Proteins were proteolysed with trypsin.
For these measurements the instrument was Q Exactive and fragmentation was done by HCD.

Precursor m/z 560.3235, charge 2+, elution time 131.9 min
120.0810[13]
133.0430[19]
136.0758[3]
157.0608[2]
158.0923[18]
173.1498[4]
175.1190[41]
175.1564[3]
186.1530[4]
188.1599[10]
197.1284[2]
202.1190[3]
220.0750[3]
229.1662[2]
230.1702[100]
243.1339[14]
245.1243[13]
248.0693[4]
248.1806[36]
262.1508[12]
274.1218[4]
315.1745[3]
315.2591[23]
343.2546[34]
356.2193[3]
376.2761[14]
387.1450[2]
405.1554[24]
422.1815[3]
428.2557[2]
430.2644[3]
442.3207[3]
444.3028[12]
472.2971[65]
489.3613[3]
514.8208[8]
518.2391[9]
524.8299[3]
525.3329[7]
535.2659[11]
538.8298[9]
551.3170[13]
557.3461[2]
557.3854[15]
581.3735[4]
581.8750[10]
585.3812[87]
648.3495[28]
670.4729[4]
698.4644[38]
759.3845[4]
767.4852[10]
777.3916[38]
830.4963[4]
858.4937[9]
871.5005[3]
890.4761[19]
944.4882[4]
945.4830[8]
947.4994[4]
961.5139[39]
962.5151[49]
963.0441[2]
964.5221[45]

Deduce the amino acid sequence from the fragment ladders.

Precursor: m/z 560.3235; charge: 2+; neutral mass: 1118.632 Da.

Reading the y ions from the C-terminus, with water plus a proton (19.018) as the start:
y1 175.1190: +156.1012 = R
y2 262.1508: +87.0318 = S
y3 422.1815: +160.0307 = C(+57.02)
y4 535.2659: +113.0844 = L/I
y5 648.3495: +113.0836 = L/I
y6 777.3916: +129.0421 = E
Delta (MH+ - last y): 342.25 = L/I with the terminal +229.16

b ions in order from the N-terminus, measured from a proton (1.007):
b1 343.2546: +342.2473 = L/I with the terminal +229.16
b2 472.2971: +129.0425 = E
b3 585.3812: +113.0841 = L/I
b4 698.4644: +113.0832 = L/I
b5 858.4937: +160.0293 = C(+57.02)
(MH+ - H2O) less the final b ion: 243.14 = possibly R + S

With a calculated mass of 1118.632 Da, [TMT6plex]-IEIIC[Carbamidomethyl]SR is the matched peptide. The ladders do not distinguish L from I.

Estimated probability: 98%
Peak identities: [(175.12, "y1"), (262.15, "y2"), (422.18, "y3"), (535.27, "y4"), (648.35, "y5"), (777.39, "y6"), (343.25, "b1"), (472.30, "b2"), (585.38, "b3"), (698.46, "b4"), (858.49, "b5"), (158.09, "y1-NH3"), (245.12, "y2-NH3"), (405.16, "y3-NH3"), (518.24, "y4-NH3"), (759.38, "y6-H2O"), (315.26, "a1"), (444.30, "a2"), (557.39, "a3"), (670.47, "a4"), (830.50, "a5"), (551.32, "precursor-H2O++"), (220.08, "internal C[Carbamidomethyl]S-CO"), (243.13, "internal EI"), (248.07, "internal C[Carbamidomethyl]S"), (274.12, "internal IC[Carbamidomethyl]"), (356.22, "internal EII"), (133.04, "immonium C(cam)"), (230.17, "intact tag")]